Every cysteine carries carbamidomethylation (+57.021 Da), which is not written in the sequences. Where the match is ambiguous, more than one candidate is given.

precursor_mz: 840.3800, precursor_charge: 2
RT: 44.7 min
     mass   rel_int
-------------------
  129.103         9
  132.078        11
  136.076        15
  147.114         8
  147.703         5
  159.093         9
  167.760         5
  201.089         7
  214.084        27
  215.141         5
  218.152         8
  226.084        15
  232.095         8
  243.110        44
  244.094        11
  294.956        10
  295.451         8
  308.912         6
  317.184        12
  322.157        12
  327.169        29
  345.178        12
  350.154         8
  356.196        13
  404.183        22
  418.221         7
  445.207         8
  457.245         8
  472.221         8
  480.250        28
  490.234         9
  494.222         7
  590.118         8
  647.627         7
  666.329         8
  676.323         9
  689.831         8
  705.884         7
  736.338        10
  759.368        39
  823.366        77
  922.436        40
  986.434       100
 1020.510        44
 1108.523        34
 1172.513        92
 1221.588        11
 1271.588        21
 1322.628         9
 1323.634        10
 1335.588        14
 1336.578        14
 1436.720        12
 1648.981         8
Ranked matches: {"GSSLYWYSNQM[+15.9949]AEK": 0.99}
Precursor mass error: +9.4 ppm; Explained intensity: 61%; Bonds covered: 8 of 13; Neutral mass: 1678.745 Da; Order taken from the database: G1-S3, N9-Q10, M11-E13
What each peak is: {"y1-H2O": 129.103, "immonium Y": 136.076, "y1": 147.114, "immonium W": 159.093, "internal AE": 201.089, "b3-H2O": 214.084, "b3": 232.095, "internal NQ": 243.110, "a4": 317.184, "internal YW-CO": 322.157, "b4-H2O": 327.169, "b4": 345.178, "internal YW": 350.154, "b5-H2O": 490.234, "y4": 494.222, "b6-H2O": 676.323, "y6": 736.338, "y7-CH4SO": 759.368, "y7": 823.366, "y8-CH4SO": 922.436, "y8": 986.434, "y9": 1172.513, "y10": 1335.588}

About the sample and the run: The sample was prepared from Homo sapiens. Peptides were produced with trypsin as the protease. Ion dissociation was performed by HCD.